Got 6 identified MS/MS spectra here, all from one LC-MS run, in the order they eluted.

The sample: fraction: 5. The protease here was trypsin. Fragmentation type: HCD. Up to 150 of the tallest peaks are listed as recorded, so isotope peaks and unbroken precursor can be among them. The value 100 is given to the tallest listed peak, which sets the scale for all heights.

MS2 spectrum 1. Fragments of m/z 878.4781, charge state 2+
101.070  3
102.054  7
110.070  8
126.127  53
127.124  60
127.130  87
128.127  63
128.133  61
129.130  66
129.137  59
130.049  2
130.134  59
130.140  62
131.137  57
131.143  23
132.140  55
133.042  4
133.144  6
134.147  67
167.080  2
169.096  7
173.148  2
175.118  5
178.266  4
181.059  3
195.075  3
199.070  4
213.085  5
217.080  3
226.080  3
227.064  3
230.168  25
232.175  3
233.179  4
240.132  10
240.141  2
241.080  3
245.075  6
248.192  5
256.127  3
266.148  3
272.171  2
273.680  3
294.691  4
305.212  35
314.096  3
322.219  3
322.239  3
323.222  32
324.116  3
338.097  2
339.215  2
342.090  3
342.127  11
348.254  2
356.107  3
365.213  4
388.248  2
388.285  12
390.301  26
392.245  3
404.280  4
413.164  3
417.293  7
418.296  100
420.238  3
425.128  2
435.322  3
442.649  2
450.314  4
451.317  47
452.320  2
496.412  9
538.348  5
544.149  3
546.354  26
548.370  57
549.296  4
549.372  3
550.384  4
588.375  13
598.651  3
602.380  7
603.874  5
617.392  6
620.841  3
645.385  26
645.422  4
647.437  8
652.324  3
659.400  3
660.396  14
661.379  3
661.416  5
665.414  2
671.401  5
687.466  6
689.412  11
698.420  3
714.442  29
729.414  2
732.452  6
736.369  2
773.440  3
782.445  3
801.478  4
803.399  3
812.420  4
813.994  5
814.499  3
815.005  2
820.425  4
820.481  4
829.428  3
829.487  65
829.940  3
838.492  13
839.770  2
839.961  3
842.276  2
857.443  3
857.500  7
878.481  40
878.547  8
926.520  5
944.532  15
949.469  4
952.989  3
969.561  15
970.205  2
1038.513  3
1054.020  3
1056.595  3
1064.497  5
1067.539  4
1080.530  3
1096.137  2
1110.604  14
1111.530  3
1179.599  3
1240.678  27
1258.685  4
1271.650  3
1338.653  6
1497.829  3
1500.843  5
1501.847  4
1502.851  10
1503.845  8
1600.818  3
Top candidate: (tmtpro)-LPSSPASPS(ph)PK(tmtpro), 0.99
Theoretical neutral mass: 1754.9465 Da
Precursor mass error: -2.8 ppm
Cleavages seen: 7 of 10
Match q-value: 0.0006
Fragment matches: 126.13 tag reporter | 127.12 tag reporter | 127.13 tag reporter | 128.13 tag reporter | 128.13 tag reporter | 129.13 tag reporter | 129.14 tag reporter | 130.13 tag reporter | 130.14 tag reporter | 131.14 tag reporter | 131.14 tag reporter | 132.14 tag reporter | 133.14 tag reporter | 134.15 tag reporter | 169.10 int(PA) | 256.13 int(SPA) | 305.21 intact tag | 390.30 a1 | 418.30 b1 | 451.32 y1 | 452.32 y1 isotope | 548.37 y2 | 549.37 y2 isotope | 602.38 b3 | 617.39 y3-98 | 620.84 y10-98^2 | 661.42 a4 | 671.40 b4-18 | 689.41 b4 | 714.44 y4-98 | 801.48 y5-98 | 812.42 y4 | 829.49 parent-98^2 | 857.50 b6 | 878.48 parent^2 | 926.52 b7-18 | 944.53 b7 | 969.56 y7-98 | 1056.60 y8-98 | 1067.54 y7 | 1110.60 b9-98 | 1240.68 y10-98 | 1338.65 y10

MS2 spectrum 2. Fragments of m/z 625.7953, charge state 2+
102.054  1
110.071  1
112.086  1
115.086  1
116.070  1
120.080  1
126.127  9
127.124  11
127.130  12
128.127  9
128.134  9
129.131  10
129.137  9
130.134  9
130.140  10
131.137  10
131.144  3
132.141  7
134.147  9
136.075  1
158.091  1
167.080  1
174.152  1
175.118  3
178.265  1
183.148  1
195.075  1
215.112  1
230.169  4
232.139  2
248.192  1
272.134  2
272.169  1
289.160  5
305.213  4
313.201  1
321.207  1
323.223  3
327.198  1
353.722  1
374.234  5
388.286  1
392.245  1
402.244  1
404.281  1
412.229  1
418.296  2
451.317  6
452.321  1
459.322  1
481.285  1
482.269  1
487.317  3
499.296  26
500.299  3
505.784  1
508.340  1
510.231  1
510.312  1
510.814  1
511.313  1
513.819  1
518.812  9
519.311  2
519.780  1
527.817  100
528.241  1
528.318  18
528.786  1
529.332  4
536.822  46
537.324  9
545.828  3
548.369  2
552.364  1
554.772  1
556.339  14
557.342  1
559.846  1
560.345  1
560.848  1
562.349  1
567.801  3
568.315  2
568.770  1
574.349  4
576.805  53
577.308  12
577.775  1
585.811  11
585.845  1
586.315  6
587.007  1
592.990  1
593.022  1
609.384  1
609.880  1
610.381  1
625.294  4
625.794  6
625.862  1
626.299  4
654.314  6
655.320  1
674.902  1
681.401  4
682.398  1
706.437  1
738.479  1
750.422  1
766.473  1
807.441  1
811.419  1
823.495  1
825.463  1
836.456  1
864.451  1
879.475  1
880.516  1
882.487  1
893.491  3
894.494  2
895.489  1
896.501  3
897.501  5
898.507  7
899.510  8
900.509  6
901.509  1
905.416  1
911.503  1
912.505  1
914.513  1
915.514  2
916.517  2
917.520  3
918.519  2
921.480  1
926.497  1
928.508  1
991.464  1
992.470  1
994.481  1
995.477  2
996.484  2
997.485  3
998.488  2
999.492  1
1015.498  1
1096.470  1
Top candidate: (tmtpro)-S(ph)LS(ph)PLGGR, 0.99
Theoretical neutral mass: 1249.5794 Da
Precursor mass error: -2.6 ppm
Cleavages seen: 5 of 7
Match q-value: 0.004
Fragment matches: 112.09 imm. R-17 | 126.13 tag reporter | 127.12 tag reporter | 127.13 tag reporter | 128.13 tag reporter | 128.13 tag reporter | 129.13 tag reporter | 129.14 tag reporter | 130.13 tag reporter | 130.14 tag reporter | 131.14 tag reporter | 131.14 tag reporter | 132.14 tag reporter | 134.15 tag reporter | 158.09 y1-17 | 175.12 y1 | 215.11 y2-17 | 232.14 y2 | 272.13 y3-17 | 289.16 y3 | 305.21 intact tag | 402.24 y4 | 482.27 y5-17 | 487.32 b2-98 | 499.30 y5 | 500.30 y5 isotope | 568.32 y6-98 | 576.81 parent-98^2 | 577.31 parent-98^2 isotope | 625.79 parent^2 | 626.30 parent^2 isotope | 654.31 b3-98 | 655.32 b3-98 isotope | 681.40 y7-98 | 682.40 y7-98 isotope | 864.45 b5-98 | 921.48 b6-98

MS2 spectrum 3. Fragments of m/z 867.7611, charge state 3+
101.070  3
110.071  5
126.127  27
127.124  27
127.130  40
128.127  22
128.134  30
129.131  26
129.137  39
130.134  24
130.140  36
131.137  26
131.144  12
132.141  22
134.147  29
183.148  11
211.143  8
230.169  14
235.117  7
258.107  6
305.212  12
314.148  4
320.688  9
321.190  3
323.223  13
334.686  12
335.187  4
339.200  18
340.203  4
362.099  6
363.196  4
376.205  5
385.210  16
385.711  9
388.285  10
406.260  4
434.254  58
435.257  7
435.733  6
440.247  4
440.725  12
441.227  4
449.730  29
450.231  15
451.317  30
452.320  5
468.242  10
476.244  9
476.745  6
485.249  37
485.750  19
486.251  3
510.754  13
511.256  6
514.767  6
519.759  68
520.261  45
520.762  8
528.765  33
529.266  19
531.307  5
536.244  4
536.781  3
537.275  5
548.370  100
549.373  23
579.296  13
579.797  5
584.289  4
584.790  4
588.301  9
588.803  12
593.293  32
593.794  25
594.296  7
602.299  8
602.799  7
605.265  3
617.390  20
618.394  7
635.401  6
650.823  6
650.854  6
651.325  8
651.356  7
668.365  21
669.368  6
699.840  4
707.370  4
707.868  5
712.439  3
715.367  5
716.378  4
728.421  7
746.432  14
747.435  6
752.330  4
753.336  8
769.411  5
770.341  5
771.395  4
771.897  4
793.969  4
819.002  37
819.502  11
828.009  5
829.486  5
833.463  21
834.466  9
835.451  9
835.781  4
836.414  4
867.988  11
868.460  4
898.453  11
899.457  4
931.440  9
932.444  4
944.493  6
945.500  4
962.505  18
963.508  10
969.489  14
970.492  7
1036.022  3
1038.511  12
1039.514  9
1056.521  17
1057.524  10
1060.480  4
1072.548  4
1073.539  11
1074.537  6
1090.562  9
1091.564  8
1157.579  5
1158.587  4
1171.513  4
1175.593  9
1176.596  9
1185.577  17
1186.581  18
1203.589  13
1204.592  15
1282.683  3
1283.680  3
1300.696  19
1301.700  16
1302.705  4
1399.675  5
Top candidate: (tmtpro)-EPHTEASFPLQESES(ph)PK(tmtpro), 0.99
Theoretical neutral mass: 2600.2657 Da
Precursor mass error: -1.6 ppm
Cleavages seen: 15 of 16
Fragment matches: 101.07 imm. Q | 110.07 imm. H | 126.13 tag reporter | 127.12 tag reporter | 127.13 tag reporter | 128.13 tag reporter | 128.13 tag reporter | 129.13 tag reporter | 129.14 tag reporter | 130.13 tag reporter | 130.14 tag reporter | 131.14 tag reporter | 131.14 tag reporter | 132.14 tag reporter | 134.15 tag reporter | 183.15 int(PL-28) | 211.14 int(PL) | 235.12 int(PH) | 258.11 int(QE) | 305.21 intact tag | 334.69 b3^2 | 335.19 b3^2 isotope | 339.20 int(PLQ) | 340.20 int(PLQ) isotope | 376.21 b4-18^2 | 385.21 b4^2 | 385.71 b4^2 isotope | 406.26 a1 | 434.25 b1 | 435.26 b1 isotope | 440.73 b5-18^2 | 441.23 b5-18^2 isotope | 449.73 b5^2 | 450.23 b5^2 isotope | 451.32 y1 | 452.32 y1 isotope | 468.24 int(PLQE) | 476.24 b6-18^2 | 476.75 b6-18^2 isotope | 485.25 b6^2 | 485.75 b6^2 isotope | 486.25 b6^2 2nd isotope | 519.76 b7-18^2 | 520.26 b7-18^2 isotope | 520.76 b7-18^2 2nd isotope | 528.77 b7^2 | 529.27 b7^2 isotope | 531.31 b2 | 536.24 int(PHTEA) | 548.37 y2 | 549.37 y2 isotope | 593.29 b8-18^2 | 593.79 b8-18^2 isotope | 594.30 b8-18^2 2nd isotope | 602.30 b8^2 | 602.80 b8^2 isotope | 617.39 y3-98 | 618.39 y3-98 isotope | 650.82 b9^2 | 650.85 y9-98^2 | 651.33 b9^2 isotope | 651.36 y9-98^2 isotope | 668.37 b3 | 669.37 b3 isotope | 699.84 y9^2 | 707.37 b10^2 | 707.87 b10^2 isotope | 715.37 y3 | 746.43 y4-98 | 747.44 y4-98 isotope | 769.41 b4 | 771.40 b11^2 | 771.90 b11^2 isotope | 833.46 y5-98 | 834.47 y5-98 isotope | 898.45 b5 | 899.46 b5 isotope | 931.44 y5 | 932.44 y5 isotope | 962.51 y6-98 | 963.51 y6-98 isotope | 969.49 b6 | 970.49 b6 isotope | 1038.51 b7-18 | 1039.51 b7-18 isotope | 1056.52 b7 | 1057.52 b7 isotope | 1060.48 y6 | 1090.56 y7-98 | 1091.56 y7-98 isotope | 1171.51 y7-17 | 1175.59 a8 | 1176.60 a8 isotope | 1185.58 b8-18 | 1186.58 b8-18 isotope | 1203.59 b8 | 1204.59 b8 isotope | 1300.70 y9-98 | 1301.70 y9-98 isotope | 1302.71 y9-98 2nd isotope

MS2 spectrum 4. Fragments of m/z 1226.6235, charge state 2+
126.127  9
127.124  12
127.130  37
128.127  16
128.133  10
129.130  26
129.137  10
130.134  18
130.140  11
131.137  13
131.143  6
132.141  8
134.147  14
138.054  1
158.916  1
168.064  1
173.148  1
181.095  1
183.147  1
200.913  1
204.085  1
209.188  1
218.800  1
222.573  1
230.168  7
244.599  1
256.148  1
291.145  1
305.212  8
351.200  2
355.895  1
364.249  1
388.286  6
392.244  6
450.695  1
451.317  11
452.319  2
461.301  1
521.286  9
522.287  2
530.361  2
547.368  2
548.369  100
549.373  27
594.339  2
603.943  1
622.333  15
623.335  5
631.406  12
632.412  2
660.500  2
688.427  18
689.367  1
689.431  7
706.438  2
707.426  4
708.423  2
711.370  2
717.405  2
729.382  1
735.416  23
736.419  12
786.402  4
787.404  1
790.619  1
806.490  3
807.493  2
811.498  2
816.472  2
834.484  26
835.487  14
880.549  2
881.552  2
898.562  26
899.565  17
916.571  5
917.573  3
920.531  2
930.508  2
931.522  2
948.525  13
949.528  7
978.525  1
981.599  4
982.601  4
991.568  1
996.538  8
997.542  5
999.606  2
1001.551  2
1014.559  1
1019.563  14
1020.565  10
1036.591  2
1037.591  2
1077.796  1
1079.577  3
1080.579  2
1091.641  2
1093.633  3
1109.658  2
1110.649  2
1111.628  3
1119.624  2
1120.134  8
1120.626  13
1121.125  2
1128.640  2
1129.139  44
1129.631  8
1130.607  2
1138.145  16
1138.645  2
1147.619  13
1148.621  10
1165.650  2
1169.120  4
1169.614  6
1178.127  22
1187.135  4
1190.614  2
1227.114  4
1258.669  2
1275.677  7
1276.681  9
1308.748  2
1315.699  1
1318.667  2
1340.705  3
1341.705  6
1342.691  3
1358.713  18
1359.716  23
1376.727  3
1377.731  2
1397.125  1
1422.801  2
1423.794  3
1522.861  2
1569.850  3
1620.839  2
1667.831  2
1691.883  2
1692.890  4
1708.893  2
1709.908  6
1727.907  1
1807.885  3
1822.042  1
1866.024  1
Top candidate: (tmtpro)-SETLVNAQQT(ph)PLGT(ph)PK(tmtpro), 0.99
Theoretical neutral mass: 2451.2309 Da
Precursor mass error: +0.6 ppm
Cleavages seen: 14 of 15
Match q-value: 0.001
Fragment matches: 126.13 tag reporter | 127.12 tag reporter | 127.13 tag reporter | 128.13 tag reporter | 128.13 tag reporter | 129.13 tag reporter | 129.14 tag reporter | 130.13 tag reporter | 130.14 tag reporter | 131.14 tag reporter | 131.14 tag reporter | 132.14 tag reporter | 134.15 tag reporter | 305.21 intact tag | 364.25 a1 | 392.24 b1 | 451.32 y1 | 452.32 y1 isotope | 521.29 b2 | 522.29 b2 isotope | 530.36 y2-18 | 548.37 y2 | 549.37 y2 isotope | 594.34 a3 | 622.33 b3 | 623.34 b3 isotope | 631.41 y3-98 | 632.41 y3-98 isotope | 688.43 y4-98 | 689.43 y4-98 isotope | 707.43 a4 | 708.42 a4 isotope | 711.37 y3-18 | 717.41 b4-18 | 729.38 y3 | 735.42 b4 | 736.42 b4 isotope | 786.40 y4 | 787.40 y4 isotope | 806.49 a5 | 807.49 a5 isotope | 816.47 b5-18 | 834.48 b5 | 835.49 b5 isotope | 898.56 y6-98 | 899.57 y6-98 isotope | 920.53 a6 | 930.51 b6-18 | 948.53 b6 | 949.53 b6 isotope | 978.53 y6-18 | 991.57 a7 | 996.54 y6 | 997.54 y6 isotope | 1001.55 b7-18 | 1019.56 b7 | 1020.57 b7 isotope | 1079.58 y7-98 | 1080.58 y7-98 isotope | 1119.62 a8 | 1147.62 b8 | 1148.62 b8 isotope | 1275.68 b9 | 1276.68 b9 isotope | 1358.71 b10-98 | 1359.72 b10-98 isotope

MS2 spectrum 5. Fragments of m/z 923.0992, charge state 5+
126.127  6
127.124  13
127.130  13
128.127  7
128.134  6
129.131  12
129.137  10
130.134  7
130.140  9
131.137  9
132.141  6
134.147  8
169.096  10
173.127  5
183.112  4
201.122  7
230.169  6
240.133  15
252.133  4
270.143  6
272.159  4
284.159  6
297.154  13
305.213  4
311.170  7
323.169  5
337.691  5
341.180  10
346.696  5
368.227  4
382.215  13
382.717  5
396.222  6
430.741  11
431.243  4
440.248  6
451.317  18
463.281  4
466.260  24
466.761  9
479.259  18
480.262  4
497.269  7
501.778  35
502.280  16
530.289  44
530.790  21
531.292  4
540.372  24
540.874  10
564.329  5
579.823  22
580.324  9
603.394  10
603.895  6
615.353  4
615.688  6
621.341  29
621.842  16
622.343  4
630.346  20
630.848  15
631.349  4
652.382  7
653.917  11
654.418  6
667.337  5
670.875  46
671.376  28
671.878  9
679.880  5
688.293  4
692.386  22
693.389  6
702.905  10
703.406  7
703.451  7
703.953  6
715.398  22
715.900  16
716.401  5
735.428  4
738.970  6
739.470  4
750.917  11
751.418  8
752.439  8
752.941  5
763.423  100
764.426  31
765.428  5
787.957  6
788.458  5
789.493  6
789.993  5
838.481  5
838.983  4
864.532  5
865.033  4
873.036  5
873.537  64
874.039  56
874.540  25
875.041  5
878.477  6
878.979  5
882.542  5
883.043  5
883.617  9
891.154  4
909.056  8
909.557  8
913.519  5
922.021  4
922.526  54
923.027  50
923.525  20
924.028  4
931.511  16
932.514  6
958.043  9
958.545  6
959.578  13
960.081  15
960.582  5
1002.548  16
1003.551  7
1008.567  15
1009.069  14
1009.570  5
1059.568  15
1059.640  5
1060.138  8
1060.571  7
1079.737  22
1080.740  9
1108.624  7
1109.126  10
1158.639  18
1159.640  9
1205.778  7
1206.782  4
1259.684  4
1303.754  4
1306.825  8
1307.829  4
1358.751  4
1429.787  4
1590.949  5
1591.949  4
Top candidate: (tmtpro)-SATQAPAAGVTVAAATTSTM(ox)STVTVTAPATAVTGS(ph)PVK(tmtpro)K(tmtpro), 0.99
Theoretical neutral mass: 4610.4700 Da
Precursor mass error: -2.2 ppm
Cleavages seen: 23 of 38
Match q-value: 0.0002
Fragment matches: 126.13 tag reporter | 127.12 tag reporter | 127.13 tag reporter | 128.13 tag reporter | 128.13 tag reporter | 129.13 tag reporter | 129.14 tag reporter | 130.13 tag reporter | 130.14 tag reporter | 131.14 tag reporter | 132.14 tag reporter | 134.15 tag reporter | 169.10 int(AP) | 173.13 int(VT-28) | 183.11 int(VT-18) | 201.12 int(VT) | 240.13 int(APA) | 252.13 int(TAP-18) | 270.14 int(TAP) | 272.16 int(TVA) | 297.15 int(QAP) | 305.21 intact tag | 311.17 int(APAA) | 341.18 int(TAPA) | 396.22 int(PAAGV) | 440.25 int(PATAV) | 451.32 y1 | 463.28 b2 | 497.27 int(PAAGVT) | 540.37 y4^2 | 540.87 y4^2 isotope | 564.33 b3 | 603.39 y6-98^2 | 603.90 y6-98^2 isotope | 615.35 y12^3 | 615.69 y12^3 isotope | 652.38 y6^2 | 653.92 y7-98^2 | 654.42 y7-98^2 isotope | 692.39 b4 | 693.39 b4 isotope | 702.91 y7^2 | 703.41 y7^2 isotope | 703.45 y8-98^2 | 703.95 y8-98^2 isotope | 735.43 a5 | 738.97 y9-98^2 | 739.47 y9-98^2 isotope | 752.44 y8^2 | 752.94 y8^2 isotope | 763.42 b5 | 764.43 b5 isotope | 765.43 b5 2nd isotope | 787.96 y9^2 | 788.46 y9^2 isotope | 789.49 y10-98^2 | 789.99 y10-98^2 isotope | 838.48 y10^2 | 838.98 y10^2 isotope | 873.54 y12-98^2 | 874.04 y12-98^2 isotope | 874.54 y12-98^2 2nd isotope | 875.04 y12-98^2 3rd isotope | 883.62 y2 | 909.06 y13-98^2 | 909.56 y13-98^2 isotope | 931.51 b7 | 932.51 b7 isotope | 958.04 y13^2 | 958.55 y13^2 isotope | 959.58 y14-98^2 | 960.08 y14-98^2 isotope | 960.58 y14-98^2 2nd isotope | 1002.55 b8 | 1003.55 b8 isotope | 1008.57 y14^2 | 1009.07 y14^2 isotope | 1009.57 y14^2 2nd isotope | 1059.57 b9 | 1059.64 y16-98^2 | 1060.14 y16-98^2 isotope | 1060.57 b9 isotope | 1079.74 y4 | 1080.74 y4 isotope | 1108.62 y16^2 | 1109.13 y16^2 isotope | 1158.64 b10 | 1159.64 b10 isotope | 1205.78 y6-98 | 1206.78 y6-98 isotope | 1259.68 b11 | 1303.75 y6 | 1306.83 y7-98 | 1307.83 y7-98 isotope | 1358.75 b12 | 1429.79 b13

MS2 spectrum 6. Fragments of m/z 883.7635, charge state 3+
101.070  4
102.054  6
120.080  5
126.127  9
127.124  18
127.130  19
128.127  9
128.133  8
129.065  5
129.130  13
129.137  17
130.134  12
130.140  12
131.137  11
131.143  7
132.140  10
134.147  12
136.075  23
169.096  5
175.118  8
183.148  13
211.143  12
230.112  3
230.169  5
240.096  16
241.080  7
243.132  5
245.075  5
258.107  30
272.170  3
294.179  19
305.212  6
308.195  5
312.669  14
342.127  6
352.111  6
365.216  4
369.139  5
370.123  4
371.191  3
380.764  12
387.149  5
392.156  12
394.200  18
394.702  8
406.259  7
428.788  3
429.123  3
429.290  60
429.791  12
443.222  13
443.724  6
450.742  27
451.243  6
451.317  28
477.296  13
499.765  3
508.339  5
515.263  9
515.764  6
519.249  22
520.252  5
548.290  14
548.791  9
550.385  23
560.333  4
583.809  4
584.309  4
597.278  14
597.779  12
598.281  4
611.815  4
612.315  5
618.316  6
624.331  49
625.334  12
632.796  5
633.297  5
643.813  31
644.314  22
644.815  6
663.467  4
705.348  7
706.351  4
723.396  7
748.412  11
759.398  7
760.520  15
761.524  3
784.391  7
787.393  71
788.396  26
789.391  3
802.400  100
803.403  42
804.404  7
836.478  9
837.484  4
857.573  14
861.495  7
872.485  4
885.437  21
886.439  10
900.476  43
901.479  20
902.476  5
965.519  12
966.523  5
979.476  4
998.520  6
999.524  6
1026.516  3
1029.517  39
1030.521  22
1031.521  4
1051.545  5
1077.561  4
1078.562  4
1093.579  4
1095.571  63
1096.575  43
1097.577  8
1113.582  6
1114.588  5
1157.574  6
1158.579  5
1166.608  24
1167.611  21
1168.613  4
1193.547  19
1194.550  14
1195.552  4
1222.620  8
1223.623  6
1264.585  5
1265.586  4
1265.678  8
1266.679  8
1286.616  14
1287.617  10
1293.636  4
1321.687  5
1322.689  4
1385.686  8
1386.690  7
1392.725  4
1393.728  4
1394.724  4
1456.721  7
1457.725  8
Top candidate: (tmtpro)-TAM(ox)YLEQEVAPLT(ph)PSVGTGER, 0.99
Theoretical neutral mass: 2648.2729 Da
Precursor mass error: -1.6 ppm
Cleavages seen: 15 of 20
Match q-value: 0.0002
Fragment matches: 101.07 imm. Q | 102.05 imm. E | 126.13 tag reporter | 127.12 tag reporter | 127.13 tag reporter | 128.13 tag reporter | 128.13 tag reporter | 129.13 tag reporter | 129.14 tag reporter | 130.13 tag reporter | 130.14 tag reporter | 131.14 tag reporter | 131.14 tag reporter | 132.14 tag reporter | 134.15 tag reporter | 136.08 imm. Y | 169.10 int(AP) | 175.12 y1 | 183.15 int(PL-28) | 211.14 int(PL) | 230.11 int(EQ-28) | 240.10 int(EQ-18) | 243.13 int(LE) | 258.11 int(EQ) | 305.21 intact tag | 369.14 int(EQE-18) | 371.19 int(LEQ) | 387.15 int(EQE) | 392.16 int(PLT(ph)) | 406.26 b1 | 443.22 y9-98^2 | 443.72 y9-98^2 isotope | 477.30 b2 | 499.77 y10-98^2 | 519.25 y5 | 520.25 y5 isotope | 548.29 y11-98^2 | 548.79 y11-98^2 isotope | 560.33 b3-64 | 583.81 y12-98^2 | 584.31 y12-98^2 isotope | 597.28 y11^2 | 597.78 y11^2 isotope | 598.28 y11^2 2nd isotope | 618.32 y6 | 624.33 b3 | 625.33 b3 isotope | 632.80 y12^2 | 633.30 y12^2 isotope | 705.35 y7 | 706.35 y7 isotope | 723.40 b4-64 | 759.40 a4 | 784.39 y8-18 | 787.39 b4 | 788.40 b4 isotope | 802.40 y8 | 803.40 y8 isotope | 804.40 y8 2nd isotope | 836.48 b5-64 | 837.48 b5-64 isotope | 872.49 a5 | 885.44 y9-98 | 886.44 y9-98 isotope | 900.48 b5 | 901.48 b5 isotope | 902.48 b5 2nd isotope | 965.52 b6-64 | 966.52 b6-64 isotope | 998.52 y10-98 | 999.52 y10-98 isotope | 1029.52 b6 | 1030.52 b6 isotope | 1031.52 b6 2nd isotope | 1093.58 b7-64 | 1095.57 y11-98 | 1096.58 y11-98 isotope | 1097.58 y11-98 2nd isotope | 1157.57 b7 | 1158.58 b7 isotope | 1166.61 y12-98 | 1167.61 y12-98 isotope | 1168.61 y12-98 2nd isotope | 1193.55 y11 | 1194.55 y11 isotope | 1195.55 y11 2nd isotope | 1222.62 b8-64 | 1223.62 b8-64 isotope | 1264.59 y12 | 1265.59 y12 isotope | 1265.68 y13-98 | 1266.68 y13-98 isotope | 1286.62 b8 | 1287.62 b8 isotope | 1321.69 b9-64 | 1322.69 b9-64 isotope | 1385.69 b9 | 1386.69 b9 isotope | 1392.73 b10-64 | 1393.73 b10-64 isotope | 1394.72 y14-98 | 1456.72 b10 | 1457.73 b10 isotope